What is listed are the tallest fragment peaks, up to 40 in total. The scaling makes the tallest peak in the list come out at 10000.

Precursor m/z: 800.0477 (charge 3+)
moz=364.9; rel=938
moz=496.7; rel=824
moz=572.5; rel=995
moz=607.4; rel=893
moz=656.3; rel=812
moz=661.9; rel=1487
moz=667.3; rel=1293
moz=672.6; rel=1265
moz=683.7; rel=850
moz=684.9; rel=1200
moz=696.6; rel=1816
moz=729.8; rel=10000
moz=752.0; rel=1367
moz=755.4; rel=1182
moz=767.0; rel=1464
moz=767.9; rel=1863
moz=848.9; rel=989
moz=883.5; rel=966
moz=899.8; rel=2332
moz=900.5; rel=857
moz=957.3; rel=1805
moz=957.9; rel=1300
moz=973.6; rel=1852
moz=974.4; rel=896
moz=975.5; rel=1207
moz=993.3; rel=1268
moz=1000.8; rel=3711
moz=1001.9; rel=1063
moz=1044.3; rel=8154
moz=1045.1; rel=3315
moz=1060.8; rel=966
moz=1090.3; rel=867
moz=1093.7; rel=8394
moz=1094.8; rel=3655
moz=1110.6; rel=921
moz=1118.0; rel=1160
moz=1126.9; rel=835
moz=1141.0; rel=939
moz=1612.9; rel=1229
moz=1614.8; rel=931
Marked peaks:
y19+++ 729.8
y19++ 1093.7
y18++ 1044.3
y17++ 1000.8
y15++ 899.8
y7 973.6
y18+++ 696.6
y16++ 957.3
y17+++ 667.3
y13 1612.9
b9 883.5
y20-H2O++ 1141.0
y7 isotope 974.4
b20++ 1126.9
b13++ 656.3
Top candidate: VLVSSDGKPLADKDYC(cam)NEEMK
Confidence: confident
Modifications: carbamidomethylation on C16
Share of listed intensity explained: 58%
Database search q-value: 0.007
From protein: Inactive ribonuclease-like protein 9 (RNASE9, A0A8D0YG19)
Location: 101-121
Neutral mass: 2397.121 Da

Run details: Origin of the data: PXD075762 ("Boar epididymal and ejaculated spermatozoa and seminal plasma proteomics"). The sample material stems from Sus scrofa domesticus. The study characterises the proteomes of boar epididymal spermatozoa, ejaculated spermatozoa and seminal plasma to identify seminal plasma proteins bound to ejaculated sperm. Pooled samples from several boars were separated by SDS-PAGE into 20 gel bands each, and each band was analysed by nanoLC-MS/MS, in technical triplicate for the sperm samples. Sample conditions: strain: Pietrain; material: epididymal spermatozoa; health: mature fertile; fraction: gel band 15; extract: SDS extraction, SDS-PAGE in-gel tryptic digest. Proteolytic enzyme: trypsin. Acquisition details: instrument LTQ Orbitrap Velos, fragmentation CID. Fragments were measured at unit resolution, so match them within 0.5 m/z.